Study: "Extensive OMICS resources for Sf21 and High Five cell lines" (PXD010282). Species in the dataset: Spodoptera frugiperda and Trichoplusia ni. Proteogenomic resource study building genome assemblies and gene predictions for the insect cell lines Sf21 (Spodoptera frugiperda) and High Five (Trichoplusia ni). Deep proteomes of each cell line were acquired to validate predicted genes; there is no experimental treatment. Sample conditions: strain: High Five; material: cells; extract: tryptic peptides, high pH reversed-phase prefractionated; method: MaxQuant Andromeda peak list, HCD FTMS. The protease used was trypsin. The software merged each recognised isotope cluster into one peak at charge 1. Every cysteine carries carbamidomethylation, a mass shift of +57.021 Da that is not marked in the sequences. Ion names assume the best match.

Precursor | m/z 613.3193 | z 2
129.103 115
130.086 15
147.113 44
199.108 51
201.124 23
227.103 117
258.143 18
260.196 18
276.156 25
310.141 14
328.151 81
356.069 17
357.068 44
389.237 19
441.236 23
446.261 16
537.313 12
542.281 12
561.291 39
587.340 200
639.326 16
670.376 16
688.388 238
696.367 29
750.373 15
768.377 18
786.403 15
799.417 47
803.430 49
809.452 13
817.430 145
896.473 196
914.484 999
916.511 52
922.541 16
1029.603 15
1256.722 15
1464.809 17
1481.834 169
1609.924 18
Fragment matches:
y1	147.113
y2	276.156
y3	389.237
y5	587.340
y6	688.388
y7	817.430
y8	914.484
y1-H2O	129.103
y1-NH3	130.086
y2-H2O	258.143
y6-H2O	670.376
y7-H2O	799.417
y8-H2O	896.473
int TP	199.108
int SL	201.124
int PE	227.103
int PET-H2O	310.141
int PET	328.151
int LPET	441.236
ID: (-17.03)-QSLPETPTLEK
Estimated probability: 0.99
Runners-up: none
PTMs: cyclisation to pyroglutamate on the N-terminus
Formula: C54H88N12O20
Mass error: +0.2 ppm
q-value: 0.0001
Source protein: Xaa-Pro aminopeptidase ApepP isoform X1 (LOC113508972, A0A7E5X445)
Residues: 138-148
Organism: Trichoplusia ni
Neutral mass: 1224.624 Da
Residues whose order the peaks leave open: Q1-L3, P7-T8